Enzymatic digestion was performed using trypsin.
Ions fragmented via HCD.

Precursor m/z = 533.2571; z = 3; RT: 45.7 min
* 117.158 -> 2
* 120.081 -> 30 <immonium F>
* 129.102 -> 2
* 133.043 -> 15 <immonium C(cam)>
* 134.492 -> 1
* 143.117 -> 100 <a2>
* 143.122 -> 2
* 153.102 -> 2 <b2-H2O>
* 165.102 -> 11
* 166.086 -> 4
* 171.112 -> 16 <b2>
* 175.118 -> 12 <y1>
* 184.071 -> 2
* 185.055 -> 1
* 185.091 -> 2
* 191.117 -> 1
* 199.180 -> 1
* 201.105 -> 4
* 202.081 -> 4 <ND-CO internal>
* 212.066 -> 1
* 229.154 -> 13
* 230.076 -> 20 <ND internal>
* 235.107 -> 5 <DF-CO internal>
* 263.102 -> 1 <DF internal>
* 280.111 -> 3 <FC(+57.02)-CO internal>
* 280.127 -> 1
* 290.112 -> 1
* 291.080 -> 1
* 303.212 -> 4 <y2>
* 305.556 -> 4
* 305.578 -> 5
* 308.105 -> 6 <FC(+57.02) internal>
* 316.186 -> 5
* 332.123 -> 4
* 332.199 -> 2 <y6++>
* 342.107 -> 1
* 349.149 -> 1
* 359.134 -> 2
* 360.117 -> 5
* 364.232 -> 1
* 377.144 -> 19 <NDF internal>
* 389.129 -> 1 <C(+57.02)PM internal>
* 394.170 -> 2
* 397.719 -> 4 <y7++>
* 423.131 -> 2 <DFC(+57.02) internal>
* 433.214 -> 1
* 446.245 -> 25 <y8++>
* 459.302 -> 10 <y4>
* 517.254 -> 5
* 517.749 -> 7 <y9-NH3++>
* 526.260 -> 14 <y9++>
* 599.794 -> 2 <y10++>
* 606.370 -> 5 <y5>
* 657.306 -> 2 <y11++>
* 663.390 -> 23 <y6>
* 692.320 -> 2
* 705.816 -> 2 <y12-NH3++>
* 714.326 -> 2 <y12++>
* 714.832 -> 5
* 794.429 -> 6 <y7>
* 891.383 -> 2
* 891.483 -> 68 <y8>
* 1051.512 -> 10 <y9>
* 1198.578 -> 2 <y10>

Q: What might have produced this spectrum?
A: GINDFC(+57.02)PMGFGVKR
Est. probability: 99%

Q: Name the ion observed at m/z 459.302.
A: The ion observed at m/z 459.302 is y4. It represents the last 4 residues (GVKR), charge 1+.

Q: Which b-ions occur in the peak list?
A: b2.

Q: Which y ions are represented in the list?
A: y1, y2, y4, y5, y6, y7, y8, y9, y10, y11 and y12.

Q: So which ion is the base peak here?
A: m/z 143.117 corresponds to a2, i.e. the first 2 residues (GI), charge 1+, minus CO.